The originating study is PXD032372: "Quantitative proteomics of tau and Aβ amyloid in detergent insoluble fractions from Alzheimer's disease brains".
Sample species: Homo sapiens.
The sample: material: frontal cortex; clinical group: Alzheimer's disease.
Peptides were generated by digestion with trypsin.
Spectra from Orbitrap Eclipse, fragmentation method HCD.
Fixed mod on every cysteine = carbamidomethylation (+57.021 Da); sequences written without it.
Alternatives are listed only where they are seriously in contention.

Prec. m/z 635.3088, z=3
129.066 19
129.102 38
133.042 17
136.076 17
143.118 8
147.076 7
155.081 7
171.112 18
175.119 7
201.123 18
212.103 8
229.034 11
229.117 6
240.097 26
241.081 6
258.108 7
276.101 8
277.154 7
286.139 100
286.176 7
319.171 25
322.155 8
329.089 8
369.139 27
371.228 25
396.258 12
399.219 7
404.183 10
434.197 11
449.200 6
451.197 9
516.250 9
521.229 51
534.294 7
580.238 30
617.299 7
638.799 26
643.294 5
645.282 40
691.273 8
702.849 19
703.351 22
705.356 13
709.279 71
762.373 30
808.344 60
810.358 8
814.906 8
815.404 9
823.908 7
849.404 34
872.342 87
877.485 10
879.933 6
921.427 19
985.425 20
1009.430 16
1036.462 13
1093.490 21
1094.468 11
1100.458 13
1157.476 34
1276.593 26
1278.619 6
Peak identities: 133.042 -> imm(C(cam)); 175.119 -> y1+; 240.097 -> b2-H2O+; 241.081 -> b2-NH3+; 258.108 -> b2+; 319.171 -> y3+; 369.139 -> b3-H2O+; 371.228 -> internal ELK; 396.258 -> internal LKPG; 434.197 -> y4+; 521.229 -> y5+; 638.799 -> y13++; 702.849 -> y14++; 703.351 -> y14++ iso1; 705.356 -> y7+; 762.373 -> y8+; 814.906 -> y16-H2O++; 815.404 -> y16-NH3++; 823.908 -> y16++; 849.404 -> y9+; 877.485 -> b8-H2O+; 1009.430 -> y10+; 1276.593 -> y13+
First choice: EQELKPGLCSGALSDSGR (confidence 99%)
Modified residues: only the fixed ones | Formula: C77H130N24O30S | Theoretical neutral mass: 1902.9105 Da | Protein: Leucine zipper putative tumor suppressor 1 (LZTS1, Q9Y250) | Location: 159-176 | Taxon: Homo sapiens | Measured neutral mass: 1902.905 Da | Residues the ladder does not order: E1-Q2, E3-L4, P6-L8, A12-L13, S16-G17
Another precursor seems to contribute: LGDLYEEEM(ox)R, charge 2, m/z 635.78; its peaks: 171.112 -> b2+; 286.139 -> b3+; 322.155 -> y2+; 451.197 -> y3+; 580.238 -> y4+; 709.279 -> y5+; 872.342 -> y6+; 985.425 -> y7+; 1100.458 -> y8+; 1157.476 -> y9+